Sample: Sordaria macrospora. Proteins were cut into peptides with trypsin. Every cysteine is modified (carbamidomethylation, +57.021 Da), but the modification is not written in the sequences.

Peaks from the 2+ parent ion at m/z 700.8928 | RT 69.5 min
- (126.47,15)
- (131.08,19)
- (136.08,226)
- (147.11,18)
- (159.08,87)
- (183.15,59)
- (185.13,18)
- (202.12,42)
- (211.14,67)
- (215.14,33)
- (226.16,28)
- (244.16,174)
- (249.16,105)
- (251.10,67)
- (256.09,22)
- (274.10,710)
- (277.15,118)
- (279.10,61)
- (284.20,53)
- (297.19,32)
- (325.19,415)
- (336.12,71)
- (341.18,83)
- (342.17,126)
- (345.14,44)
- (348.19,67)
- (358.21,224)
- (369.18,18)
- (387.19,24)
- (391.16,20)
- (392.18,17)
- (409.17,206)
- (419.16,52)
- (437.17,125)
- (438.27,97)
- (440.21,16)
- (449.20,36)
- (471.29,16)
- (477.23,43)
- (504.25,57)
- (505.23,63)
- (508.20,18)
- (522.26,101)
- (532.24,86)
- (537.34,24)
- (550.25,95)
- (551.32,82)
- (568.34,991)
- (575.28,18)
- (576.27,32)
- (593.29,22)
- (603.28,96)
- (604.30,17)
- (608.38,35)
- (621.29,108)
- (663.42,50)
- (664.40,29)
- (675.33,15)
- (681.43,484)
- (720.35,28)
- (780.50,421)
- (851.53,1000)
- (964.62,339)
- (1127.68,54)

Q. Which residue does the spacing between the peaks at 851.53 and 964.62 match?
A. The gap equals 113.09 and corresponds to leucine or isoleucine (L/I), which has a residue mass of 113.08.

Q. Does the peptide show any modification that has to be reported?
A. No.

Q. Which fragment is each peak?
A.
- y1, 147.11
- y2, 244.16
- y3, 358.21
- y4, 471.29
- y5, 568.34
- y6, 681.43
- y7, 780.50
- y8, 851.53
- y9, 964.62
- y10, 1127.68
- b2, 159.08
- b3, 274.10
- b4, 437.17
- b5, 550.25
- b6, 621.29
- b7, 720.35
- y2-H2O, 226.16
- y3-NH3, 341.18
- y5-NH3, 551.32
- y6-NH3, 664.40
- b3-H2O, 256.09
- b4-H2O, 419.16
- b5-H2O, 532.24
- b6-H2O, 603.28
- a2, 131.08
- a4, 409.17
- a5, 522.26
- a6, 593.29
- int. LP-CO, 183.15
- int. LA, 185.13
- int. LP, 211.14
- int. YL-CO, 249.16
- int. DY-CO, 251.10
- int. YL, 277.15
- int. DY, 279.10
- int. LAV, 284.20
- int. PIN, 325.19
- int. GDY, 336.12
- int. YLA, 348.19
- int. DYL, 392.18
- int. LPIN, 438.27
- int. GDYL, 449.20
- imm(Y), 136.08

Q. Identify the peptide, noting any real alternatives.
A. TGDYLAVLPINPK [99%]